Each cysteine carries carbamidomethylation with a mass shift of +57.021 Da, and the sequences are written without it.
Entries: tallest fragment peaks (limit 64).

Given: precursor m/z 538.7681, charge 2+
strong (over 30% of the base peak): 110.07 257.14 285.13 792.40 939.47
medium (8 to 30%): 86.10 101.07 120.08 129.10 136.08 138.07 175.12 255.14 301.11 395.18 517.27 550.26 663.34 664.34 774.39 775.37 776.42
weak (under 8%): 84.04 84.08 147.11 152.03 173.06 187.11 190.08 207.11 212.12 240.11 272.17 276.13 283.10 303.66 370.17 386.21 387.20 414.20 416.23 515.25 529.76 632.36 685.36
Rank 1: HFQFTGSPR
ID confidence: secure, 99%
PTMs: none; Mass error: +1.6 ppm; Bonds covered: 7 of 8; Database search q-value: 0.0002; Order taken from the database: G6-S7
Peak annotations:
imm Q-17	84.04
imm Q	101.07
imm H	110.07
imm F	120.08
y(1)	175.12
y(2)-17	255.14
a(2)	257.14
y(2)	272.17
FQ internal	276.13
b(2)	285.13
b(3)-18	395.18
y(4)	416.23
y(5)	517.27
precursor-18(2+)	529.76
y(6)	664.34
y(7)-18	774.39
y(7)-17	775.37
y(7)	792.40
y(8)	939.47
Further peaks fit a co-eluting peptide: DGQIIYPDR [z=2] - b(2) 173.06, b(3) 301.11, y(3) 387.20, b(4) 414.20, y(4) 550.26, y(5) 663.34

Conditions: This sample is of Burkholderia sp. H5.7(2011) origin. The sample: strain: SRS-46; genome: SAMN08567954; material: cells; treatment: uranyl nitrate; dose: 1000 µM uranium; time: 1 day; medium: 4 M medium with 0.04% yeast extract. Protease: trypsin. The data come from Q Exactive.